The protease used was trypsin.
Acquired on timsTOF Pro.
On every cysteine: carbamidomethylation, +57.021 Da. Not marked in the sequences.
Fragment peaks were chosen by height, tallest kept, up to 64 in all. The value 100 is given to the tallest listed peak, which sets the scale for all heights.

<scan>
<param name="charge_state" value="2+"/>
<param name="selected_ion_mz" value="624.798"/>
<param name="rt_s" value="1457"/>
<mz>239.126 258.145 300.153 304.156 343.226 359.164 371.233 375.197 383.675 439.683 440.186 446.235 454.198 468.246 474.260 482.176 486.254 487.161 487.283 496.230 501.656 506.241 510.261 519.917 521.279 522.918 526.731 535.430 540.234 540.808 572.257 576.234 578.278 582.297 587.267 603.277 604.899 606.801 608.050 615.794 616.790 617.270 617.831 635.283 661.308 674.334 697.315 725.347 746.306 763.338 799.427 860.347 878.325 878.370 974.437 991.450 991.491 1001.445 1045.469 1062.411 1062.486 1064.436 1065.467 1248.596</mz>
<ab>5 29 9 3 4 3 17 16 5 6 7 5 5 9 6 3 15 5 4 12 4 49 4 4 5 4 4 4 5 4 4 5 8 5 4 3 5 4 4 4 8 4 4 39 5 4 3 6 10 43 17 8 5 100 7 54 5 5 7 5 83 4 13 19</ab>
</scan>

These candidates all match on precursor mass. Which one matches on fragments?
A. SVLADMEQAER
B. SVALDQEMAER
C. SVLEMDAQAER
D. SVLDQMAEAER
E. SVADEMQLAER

Option B, SVALDQEMAER.

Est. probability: 99%
Assignments:
| m/z | ion |
|---|---|
| 878.370 | y7 |
| 1062.486 | y9 |
| 991.450 | y8 |
| 506.241 | y4 |
| 763.338 | y6 |
| 635.283 | y5 |
| 258.145 | b3 |
| 371.233 | b4 |
| 375.197 | y3 |
| 486.254 | b5 |
| 496.230 | y8 2+ |
| 746.306 | y6-NH3 |
| 468.246 | b5-H2O |
| 300.153 | internal ALD |
| 860.347 | y7-H2O |
| 1045.469 | y9-NH3 |
| 974.437 | y8-NH3 |
| 439.683 | y7 2+ |
| 725.347 | b7-H2O |
| 617.270 | y5-H2O |
| 615.794 | precursor-H2O 2+ |
| 304.156 | y2 |